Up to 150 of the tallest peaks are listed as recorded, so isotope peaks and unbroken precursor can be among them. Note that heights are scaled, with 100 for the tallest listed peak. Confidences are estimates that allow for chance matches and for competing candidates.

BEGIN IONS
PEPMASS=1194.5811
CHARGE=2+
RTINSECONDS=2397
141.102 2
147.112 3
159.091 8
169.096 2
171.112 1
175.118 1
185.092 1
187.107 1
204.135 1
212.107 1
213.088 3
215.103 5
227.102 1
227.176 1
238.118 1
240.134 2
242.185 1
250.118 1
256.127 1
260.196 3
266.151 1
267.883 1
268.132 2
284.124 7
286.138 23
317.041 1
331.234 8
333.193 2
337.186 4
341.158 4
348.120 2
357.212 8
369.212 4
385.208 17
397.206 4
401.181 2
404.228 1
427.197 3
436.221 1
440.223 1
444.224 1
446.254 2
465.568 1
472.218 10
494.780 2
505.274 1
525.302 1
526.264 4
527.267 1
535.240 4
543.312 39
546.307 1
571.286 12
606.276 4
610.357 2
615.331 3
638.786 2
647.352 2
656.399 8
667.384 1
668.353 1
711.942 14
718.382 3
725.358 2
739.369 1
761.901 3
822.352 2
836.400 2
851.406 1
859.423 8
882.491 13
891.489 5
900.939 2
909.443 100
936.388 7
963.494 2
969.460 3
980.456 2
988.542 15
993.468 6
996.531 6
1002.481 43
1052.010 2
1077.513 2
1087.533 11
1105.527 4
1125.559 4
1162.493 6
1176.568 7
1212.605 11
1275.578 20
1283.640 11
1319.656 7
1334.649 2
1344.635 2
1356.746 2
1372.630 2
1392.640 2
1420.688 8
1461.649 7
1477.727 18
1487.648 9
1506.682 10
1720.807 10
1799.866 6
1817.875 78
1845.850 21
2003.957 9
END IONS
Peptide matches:
1) VDAVWPGWGHASENPELPDALK: secure
Chemical formula: C109H158N28O33
Precursor mass error: -2.9 ppm
Matched intensity: 76%
Cleavages seen: 19 of 21
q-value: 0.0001
Order not shown by the fragments: V1-D2, P15-E16
Fragment assignments:
m/z 147.112: y1
m/z 260.196: y2
m/z 331.234: y3
m/z 446.254: y4
m/z 543.312: y5
m/z 656.399: y6
m/z 882.491: y8
m/z 996.531: y9
m/z 1125.559: y10
m/z 1212.605: y11
m/z 1283.640: y12
m/z 1420.688: y13
m/z 1477.727: y14
m/z 739.369: y14++
m/z 1720.807: y16
m/z 1817.875: y17
m/z 909.443: y17++
m/z 2003.957: y18
m/z 1002.481: y18++
m/z 1052.010: y19++
m/z 1087.533: y20++
m/z 215.103: b2
m/z 286.138: b3
m/z 385.208: b4
m/z 571.286: b5
m/z 725.358: b7
m/z 1105.527: b10
m/z 1176.568: b11
m/z 1392.640: b13
m/z 1506.682: b14
m/z 1845.850: b17
m/z 242.185: y2-H2O
m/z 525.302: y5-H2O
m/z 1799.866: y17-H2O
m/z 900.939: y17-NH3++
m/z 993.468: y18-H2O++
m/z 268.132: b3-H2O
m/z 187.107: a2
m/z 357.212: a4
m/z 171.112: int. AV
m/z 185.092: int. PD-CO
m/z 213.088: int. PD
m/z 227.102: int. PE
m/z 284.124: int. PDA
m/z 341.158: int. WPG
m/z 397.206: int. LPDA
m/z 472.218: int. DAVW
m/z 535.240: int. PGWGH
m/z 606.276: int. PGWGHA
m/z 159.091: W immonium

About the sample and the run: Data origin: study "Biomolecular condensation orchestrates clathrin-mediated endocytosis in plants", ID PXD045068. In terms of species, the sample is from Arabidopsis thaliana. Experimental condition: strain: PSB-D; material: cell suspension culture. Proteins were digested with trypsin. Spectra from Q Exactive.